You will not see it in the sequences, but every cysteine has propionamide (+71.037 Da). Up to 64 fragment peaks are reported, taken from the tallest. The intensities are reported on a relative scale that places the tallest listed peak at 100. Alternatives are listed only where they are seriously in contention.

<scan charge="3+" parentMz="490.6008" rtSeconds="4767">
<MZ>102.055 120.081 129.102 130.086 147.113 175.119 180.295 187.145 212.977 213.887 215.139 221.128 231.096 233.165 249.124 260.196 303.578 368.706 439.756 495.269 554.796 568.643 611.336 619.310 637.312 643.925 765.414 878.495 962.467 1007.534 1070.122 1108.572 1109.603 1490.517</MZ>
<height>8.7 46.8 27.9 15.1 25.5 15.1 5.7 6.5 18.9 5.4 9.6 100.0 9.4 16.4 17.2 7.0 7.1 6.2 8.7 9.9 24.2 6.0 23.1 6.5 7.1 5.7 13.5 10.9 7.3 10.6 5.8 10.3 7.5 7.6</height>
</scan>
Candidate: TFITELKDDFLK - 99%
Modified residues: none
Elemental formula: C69H108N14O21
Intensity explained: 78%
Protein's organism: Bos taurus
Observed mass: 1468.781 Da
Order not shown by the fragments: T1-F2, D8-F10
Peak assignments: 102.055 [imm E] | 120.081 [imm F] | 129.102 [y1-H2O] | 130.086 [y1-NH3] | 147.113 [y1] | 187.145 [internal IT-CO] | 215.139 [internal IT] | 221.128 [a2] | 231.096 [internal TE] | 249.124 [b2] | 260.196 [y2] | 439.756 [y7^2+] | 495.269 [y8-H2O^2+] | 554.796 [y9^2+] | 611.336 [y10^2+] | 619.310 [y5-H2O] | 637.312 [y5] | 765.414 [y6] | 878.495 [y7] | 1007.534 [y8] | 1108.572 [y9]

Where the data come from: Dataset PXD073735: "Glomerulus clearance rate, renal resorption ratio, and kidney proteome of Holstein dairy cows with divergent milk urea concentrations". Taxonomy: Bos taurus. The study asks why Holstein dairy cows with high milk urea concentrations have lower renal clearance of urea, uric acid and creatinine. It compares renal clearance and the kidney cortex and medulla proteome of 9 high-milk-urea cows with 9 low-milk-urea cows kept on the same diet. Sample details: strain: German Holstein; material: kidney cortex and medulla; medium: total mixed ration, 15% crude protein. Cleaved with trypsin. Mass spectrometer: Q Exactive HF.